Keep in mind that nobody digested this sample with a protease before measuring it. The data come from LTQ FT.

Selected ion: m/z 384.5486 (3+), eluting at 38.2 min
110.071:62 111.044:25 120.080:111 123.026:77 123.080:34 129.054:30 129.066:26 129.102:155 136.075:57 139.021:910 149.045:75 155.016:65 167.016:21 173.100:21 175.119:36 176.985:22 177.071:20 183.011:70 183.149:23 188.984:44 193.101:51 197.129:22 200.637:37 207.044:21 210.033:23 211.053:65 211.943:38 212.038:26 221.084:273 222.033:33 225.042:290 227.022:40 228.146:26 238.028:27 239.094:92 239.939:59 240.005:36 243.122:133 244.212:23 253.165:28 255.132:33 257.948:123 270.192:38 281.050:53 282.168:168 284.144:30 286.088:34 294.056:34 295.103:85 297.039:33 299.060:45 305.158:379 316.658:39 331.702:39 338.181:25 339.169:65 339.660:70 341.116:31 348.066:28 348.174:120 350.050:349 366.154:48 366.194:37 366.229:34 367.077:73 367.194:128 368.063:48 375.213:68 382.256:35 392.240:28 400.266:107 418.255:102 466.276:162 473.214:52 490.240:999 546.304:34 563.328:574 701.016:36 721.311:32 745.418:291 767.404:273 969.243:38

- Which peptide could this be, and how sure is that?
  RAFDVPKRY
Estimated confidence: 99%

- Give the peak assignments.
  338.181 is y2 | 466.276 is y3 | 563.328 is y4 | 282.168 is y4++ | 331.702 is y5++ | 228.146 is b2 | 375.213 is b3 | 490.240 is b4 | 546.304 is y4-NH3 | 473.214 is b4-NH3 | 382.256 is int PKR | 120.080 is imm F | 136.075 is imm Y

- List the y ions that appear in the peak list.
  y2, y3, y4 and y5.

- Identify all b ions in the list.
  b2, b3 and b4.

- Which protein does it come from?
  Polyprenal reductase (SRD5A3, Q9H8P0), residues 67 to 75.